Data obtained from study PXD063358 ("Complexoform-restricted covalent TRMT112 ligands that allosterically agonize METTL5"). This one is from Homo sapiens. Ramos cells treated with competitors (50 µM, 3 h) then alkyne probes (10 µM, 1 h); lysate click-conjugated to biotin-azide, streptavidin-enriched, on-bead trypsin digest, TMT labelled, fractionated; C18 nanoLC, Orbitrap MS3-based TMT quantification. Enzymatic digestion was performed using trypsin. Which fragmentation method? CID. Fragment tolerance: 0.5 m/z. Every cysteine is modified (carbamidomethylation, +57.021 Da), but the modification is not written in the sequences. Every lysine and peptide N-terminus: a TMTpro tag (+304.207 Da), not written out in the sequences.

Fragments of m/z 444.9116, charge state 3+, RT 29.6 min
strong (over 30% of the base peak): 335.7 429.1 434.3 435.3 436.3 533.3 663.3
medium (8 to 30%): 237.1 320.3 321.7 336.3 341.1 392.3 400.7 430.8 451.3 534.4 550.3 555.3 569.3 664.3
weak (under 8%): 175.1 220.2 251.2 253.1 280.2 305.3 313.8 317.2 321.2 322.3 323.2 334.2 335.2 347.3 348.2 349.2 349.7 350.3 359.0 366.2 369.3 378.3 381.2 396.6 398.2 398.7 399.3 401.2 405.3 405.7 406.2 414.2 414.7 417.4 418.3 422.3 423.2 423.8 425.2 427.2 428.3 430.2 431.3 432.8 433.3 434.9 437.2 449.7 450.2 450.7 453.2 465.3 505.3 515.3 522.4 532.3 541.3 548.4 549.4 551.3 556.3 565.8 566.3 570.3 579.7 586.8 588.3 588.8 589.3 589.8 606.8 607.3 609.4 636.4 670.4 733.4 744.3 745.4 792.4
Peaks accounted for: 175.1 y1; 435.3 y3; 550.3 y4; 663.3 y5; 400.7 y6++; 434.3 b1; 533.3 b2; 670.4 b3; 335.7 b3++; 320.3 y2-H2O; 406.2 a1; 534.4 b2 isotope; 551.3 y4 isotope; 664.3 y5 isotope
First choice: EVHLDPYR
Probability correct: 0.99
Formula: C54[13C]7H94N14[15N]2O17
Theoretical neutral mass: 1331.7158 Da
Precursor error: -2.1 ppm
Explained intensity: 46%
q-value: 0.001
From protein: E3 ubiquitin-protein ligase RNF144B (RNF144B, Q7Z419)
Taxon: Homo sapiens
Measured neutral mass: 1331.713 Da
Residues the ladder does not order: P6-Y7